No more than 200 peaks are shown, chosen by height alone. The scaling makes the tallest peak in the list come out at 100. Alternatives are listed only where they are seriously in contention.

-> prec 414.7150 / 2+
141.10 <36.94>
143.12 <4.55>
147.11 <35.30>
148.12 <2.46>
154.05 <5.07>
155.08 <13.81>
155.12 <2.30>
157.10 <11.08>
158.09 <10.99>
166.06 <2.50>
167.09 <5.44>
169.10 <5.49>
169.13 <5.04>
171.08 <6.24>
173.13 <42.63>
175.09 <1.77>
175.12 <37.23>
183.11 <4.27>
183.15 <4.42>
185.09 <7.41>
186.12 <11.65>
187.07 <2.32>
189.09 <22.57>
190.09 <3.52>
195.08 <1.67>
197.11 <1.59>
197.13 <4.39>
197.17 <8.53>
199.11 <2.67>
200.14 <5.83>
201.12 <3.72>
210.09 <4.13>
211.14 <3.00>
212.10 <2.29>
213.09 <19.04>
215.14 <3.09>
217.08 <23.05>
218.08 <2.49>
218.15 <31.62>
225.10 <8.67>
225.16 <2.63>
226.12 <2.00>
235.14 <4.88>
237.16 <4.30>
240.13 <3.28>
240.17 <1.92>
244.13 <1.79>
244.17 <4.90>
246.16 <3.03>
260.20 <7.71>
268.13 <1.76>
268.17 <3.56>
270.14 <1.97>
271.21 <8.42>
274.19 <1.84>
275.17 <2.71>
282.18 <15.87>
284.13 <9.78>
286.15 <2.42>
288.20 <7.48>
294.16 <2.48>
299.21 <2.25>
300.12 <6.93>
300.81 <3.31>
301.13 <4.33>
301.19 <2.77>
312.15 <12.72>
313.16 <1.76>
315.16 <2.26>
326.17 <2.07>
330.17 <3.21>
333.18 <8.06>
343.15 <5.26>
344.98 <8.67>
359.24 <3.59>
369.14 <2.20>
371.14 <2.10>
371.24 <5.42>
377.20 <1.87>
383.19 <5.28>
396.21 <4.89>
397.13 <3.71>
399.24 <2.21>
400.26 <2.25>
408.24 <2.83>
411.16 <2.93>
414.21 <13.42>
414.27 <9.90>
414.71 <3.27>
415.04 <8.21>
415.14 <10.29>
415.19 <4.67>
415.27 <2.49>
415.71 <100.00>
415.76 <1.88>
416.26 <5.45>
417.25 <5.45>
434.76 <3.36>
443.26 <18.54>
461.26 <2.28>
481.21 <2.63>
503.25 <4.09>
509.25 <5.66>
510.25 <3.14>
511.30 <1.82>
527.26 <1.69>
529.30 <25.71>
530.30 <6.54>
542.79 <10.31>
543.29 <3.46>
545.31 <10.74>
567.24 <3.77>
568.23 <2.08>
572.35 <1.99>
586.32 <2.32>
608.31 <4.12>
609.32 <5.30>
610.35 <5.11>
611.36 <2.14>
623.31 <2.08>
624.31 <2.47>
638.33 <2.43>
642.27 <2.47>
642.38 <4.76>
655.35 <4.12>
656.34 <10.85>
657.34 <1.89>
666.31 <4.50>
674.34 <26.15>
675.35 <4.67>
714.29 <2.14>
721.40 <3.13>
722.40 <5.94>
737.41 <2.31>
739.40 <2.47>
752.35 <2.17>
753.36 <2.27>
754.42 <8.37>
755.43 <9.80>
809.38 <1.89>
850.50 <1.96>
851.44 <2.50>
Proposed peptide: GPEEQLR (75%)
Observed mass: 827.415 Da
Peak labels:
175.12	y1+
288.20	y2+
545.31	y4+
155.08	b2+
284.13	b3+
158.09	y1-NH3+
399.24	y3-NH3+
656.34	y5-H2O+
377.20	y6-H2O++
657.34	y5-H2O+ M+1

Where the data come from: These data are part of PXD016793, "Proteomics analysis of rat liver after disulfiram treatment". The sample originates from Rattus norvegicus. Recorded for this sample: strain: Sprague-Dawley; material: liver; treatment: disulfiram; dose: 100 mg/kg body weight; medium: standard diet; time: 12 weeks. The peptides result from digestion with trypsin. Fragmentation: HCD; instrument: Q Exactive.